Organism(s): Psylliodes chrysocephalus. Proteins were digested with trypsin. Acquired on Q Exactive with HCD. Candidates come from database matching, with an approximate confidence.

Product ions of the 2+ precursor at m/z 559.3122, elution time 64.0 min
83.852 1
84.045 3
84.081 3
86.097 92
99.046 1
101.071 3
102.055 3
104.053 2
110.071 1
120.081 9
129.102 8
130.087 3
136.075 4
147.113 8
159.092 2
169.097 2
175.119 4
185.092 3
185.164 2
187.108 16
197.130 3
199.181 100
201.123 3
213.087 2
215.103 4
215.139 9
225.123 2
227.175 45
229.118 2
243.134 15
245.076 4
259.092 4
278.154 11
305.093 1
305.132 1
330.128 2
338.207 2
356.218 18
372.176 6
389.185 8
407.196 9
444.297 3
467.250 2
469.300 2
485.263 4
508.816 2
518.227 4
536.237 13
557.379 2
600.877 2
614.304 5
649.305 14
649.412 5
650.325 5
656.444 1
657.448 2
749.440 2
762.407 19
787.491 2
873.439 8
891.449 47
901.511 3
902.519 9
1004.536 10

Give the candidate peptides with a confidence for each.
#1 LLELLEEMK: firm

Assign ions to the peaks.
| m/z | ion |
|---|---|
| 84.045 | imm E-H2O |
| 84.081 | imm K-NH3 |
| 86.097 | imm L/I |
| 102.055 | imm E |
| 104.053 | imm M |
| 129.102 | y1-H2O+ |
| 130.087 | y1-NH3+ |
| 147.113 | y1+ |
| 199.181 | a2+ |
| 215.139 | internal LE-CO |
| 225.123 | internal LE-H2O |
| 227.175 | b2+ |
| 243.134 | internal LE |
| 259.092 | internal EE |
| 278.154 | y2+ |
| 338.207 | b3-H2O+ |
| 356.218 | b3+ |
| 372.176 | internal LEE |
| 389.185 | y3-H2O+ |
| 407.196 | y3+ |
| 469.300 | b4+ |
| 485.263 | internal ELLE |
| 518.227 | y4-H2O+ |
| 536.237 | y4+ |
| 762.407 | y6+ |
| 873.439 | y7-H2O+ |
| 891.449 | y7+ |
| 1004.536 | y8+ |

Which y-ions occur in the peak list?
y1, y2, y3, y4, y6, y7 and y8.

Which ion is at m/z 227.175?
The peak at m/z 227.175 is the ion b2+, which here means the first 2 residues (LL), charge 1+.

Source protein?
Uncharacterized protein (PSYICH_LOCUS2394, A0A9P0CLK4), residues 60 to 68.

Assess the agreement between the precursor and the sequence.
Compared with the calculated m/z (559.3123), the error amounts to -0.2 ppm.